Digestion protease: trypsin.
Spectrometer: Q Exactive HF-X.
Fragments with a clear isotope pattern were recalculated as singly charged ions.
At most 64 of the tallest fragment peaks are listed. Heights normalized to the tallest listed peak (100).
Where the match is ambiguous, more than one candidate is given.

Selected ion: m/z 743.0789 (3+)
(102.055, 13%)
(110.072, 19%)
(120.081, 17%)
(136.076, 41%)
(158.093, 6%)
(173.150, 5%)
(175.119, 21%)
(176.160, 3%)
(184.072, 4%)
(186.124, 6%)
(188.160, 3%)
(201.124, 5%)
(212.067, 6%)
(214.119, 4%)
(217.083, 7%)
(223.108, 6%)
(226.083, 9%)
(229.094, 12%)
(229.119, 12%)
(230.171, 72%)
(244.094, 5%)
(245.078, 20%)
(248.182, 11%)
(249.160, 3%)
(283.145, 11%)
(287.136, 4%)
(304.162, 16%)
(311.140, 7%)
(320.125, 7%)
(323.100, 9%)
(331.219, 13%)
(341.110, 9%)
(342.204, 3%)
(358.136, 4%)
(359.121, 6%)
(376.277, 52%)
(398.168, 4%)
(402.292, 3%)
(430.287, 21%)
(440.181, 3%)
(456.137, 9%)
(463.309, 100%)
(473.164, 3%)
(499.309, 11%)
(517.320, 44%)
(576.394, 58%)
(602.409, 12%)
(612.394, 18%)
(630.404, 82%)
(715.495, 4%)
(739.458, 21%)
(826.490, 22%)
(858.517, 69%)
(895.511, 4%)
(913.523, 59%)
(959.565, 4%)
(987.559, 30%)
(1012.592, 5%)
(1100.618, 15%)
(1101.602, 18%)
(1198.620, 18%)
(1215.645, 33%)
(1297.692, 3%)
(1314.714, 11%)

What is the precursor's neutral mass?
Taking the proton mass 1.00728 off the m/z and then multiplying by 3 gives 2226.215 Da.

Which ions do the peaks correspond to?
[(376.28, "y1"), (463.31, "y2"), (576.39, "y3"), (739.46, "y4"), (826.49, "y5"), (913.52, "y6"), (1012.59, "y7"), (331.22, "b1"), (430.29, "b2"), (517.32, "b3"), (630.40, "b4"), (858.52, "b6"), (987.56, "b7"), (1101.60, "b8"), (1215.65, "b9"), (1314.71, "b10"), (895.51, "y6-H2O"), (499.31, "b3-H2O"), (612.39, "b4-H2O"), (1198.62, "b9-NH3"), (1297.69, "b10-NH3"), (402.29, "a2"), (602.41, "a4"), (959.57, "a7"), (186.12, "int. NV-CO"), (201.12, "int. SL"), (214.12, "int. NV"), (217.08, "int. DE-CO"), (226.08, "int. EN-H2O"), (229.09, "int. NN"), (229.12, "int. LD"), (244.09, "int. EN"), (245.08, "int. DE"), (341.11, "int. DEN-H2O"), (342.20, "int. LLD"), (358.14, "int. ENN"), (359.12, "int. DEN"), (473.16, "int. DENN"), (102.06, "imm. E"), (136.08, "imm. Y"), (230.17, "cleaved tag")]

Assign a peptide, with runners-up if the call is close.
[TMT6plex]-TVSLLDENNVSSYLSK[TMT6plex], 0.99

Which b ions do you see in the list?
b1, b2, b3, b4, b6, b7, b8, b9 and b10.

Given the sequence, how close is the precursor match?
Error 0.0 ppm vs. calculated m/z 743.0789.

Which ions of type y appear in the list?
y1, y2, y3, y4, y5, y6 and y7.